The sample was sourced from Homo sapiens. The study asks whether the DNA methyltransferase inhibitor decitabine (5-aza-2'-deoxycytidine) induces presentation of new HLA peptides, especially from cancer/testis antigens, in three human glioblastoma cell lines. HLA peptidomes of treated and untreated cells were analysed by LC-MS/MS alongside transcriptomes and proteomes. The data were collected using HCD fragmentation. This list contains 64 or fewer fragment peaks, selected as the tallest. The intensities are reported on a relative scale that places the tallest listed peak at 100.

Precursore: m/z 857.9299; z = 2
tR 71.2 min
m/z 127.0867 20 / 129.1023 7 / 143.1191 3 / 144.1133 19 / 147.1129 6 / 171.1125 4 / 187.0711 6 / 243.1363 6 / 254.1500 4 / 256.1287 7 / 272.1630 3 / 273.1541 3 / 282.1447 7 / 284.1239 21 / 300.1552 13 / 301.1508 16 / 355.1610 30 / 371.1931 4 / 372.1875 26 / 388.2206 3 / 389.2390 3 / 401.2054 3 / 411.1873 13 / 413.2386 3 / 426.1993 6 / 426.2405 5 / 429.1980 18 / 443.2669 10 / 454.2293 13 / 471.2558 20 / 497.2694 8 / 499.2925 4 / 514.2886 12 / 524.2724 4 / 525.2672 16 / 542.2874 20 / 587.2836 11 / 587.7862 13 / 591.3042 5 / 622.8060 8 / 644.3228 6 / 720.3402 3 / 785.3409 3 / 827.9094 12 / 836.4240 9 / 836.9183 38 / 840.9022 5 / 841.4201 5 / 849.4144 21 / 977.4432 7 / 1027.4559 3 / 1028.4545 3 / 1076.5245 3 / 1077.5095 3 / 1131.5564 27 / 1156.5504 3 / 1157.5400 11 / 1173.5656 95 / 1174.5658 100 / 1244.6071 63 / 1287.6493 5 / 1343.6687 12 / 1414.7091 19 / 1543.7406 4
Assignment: [+43.0058]-KEAVAPVQEESDLEK (about even, 55%); else K[+43.0058]EAVAPVQEESDLEK (about even, 40%)
Localization is not certain.
Precursor neutral mass: 1713.845 Da
Annotated peaks (top candidate):
m/z 127.0867 20 = unassigned / 129.1023 7 = y(1)-H2O / 143.1191 3 = int. AV-CO / 144.1133 19 = a(1) / 147.1129 6 = y(1) / 171.1125 4 = int. AV / 187.0711 6 = unassigned / 243.1363 6 = int. LE / 254.1500 4 = unassigned / 256.1287 7 = unassigned / 272.1630 3 = unassigned / 273.1541 3 = a(2) / 282.1447 7 = int. EAV-H2O / 284.1239 21 = b(2)-NH3 / 300.1552 13 = int. EAV / 301.1508 16 = b(2) / 355.1610 30 = b(3)-NH3 / 371.1931 4 = int. EAVA / 372.1875 26 = b(3) / 388.2206 3 = unassigned / 389.2390 3 = y(3) / 401.2054 3 = unassigned / 411.1873 13 = unassigned / 413.2386 3 = unassigned / 426.1993 6 = unassigned / 426.2405 5 = unassigned / 429.1980 18 = unassigned / 443.2669 10 = unassigned / 454.2293 13 = b(4)-NH3 / 471.2558 20 = b(4) / 497.2694 8 = unassigned / 499.2925 4 = unassigned / 514.2886 12 = unassigned / 524.2724 4 = unassigned / 525.2672 16 = b(5)-NH3 / 542.2874 20 = b(5) / 587.2836 11 = y(10) 2+ / 587.7862 13 = y(10) 2+ M+1 / 591.3042 5 = y(5) / 622.8060 8 = y(11) 2+ / 644.3228 6 = unassigned / 720.3402 3 = y(6) / 785.3409 3 = unassigned / 827.9094 12 = unassigned / 836.4240 9 = unassigned / 836.9183 38 = unassigned / 840.9022 5 = unassigned / 841.4201 5 = unassigned / 849.4144 21 = p-NH3 2+ / 977.4432 7 = y(8) / 1027.4559 3 = unassigned / 1028.4545 3 = unassigned / 1076.5245 3 = unassigned / 1077.5095 3 = unassigned / 1131.5564 27 = unassigned / 1156.5504 3 = unassigned / 1157.5400 11 = unassigned / 1173.5656 95 = y(10) / 1174.5658 100 = y(10) M+1 / 1244.6071 63 = y(11) / 1287.6493 5 = unassigned / 1343.6687 12 = y(12) / 1414.7091 19 = y(13) / 1543.7406 4 = y(14)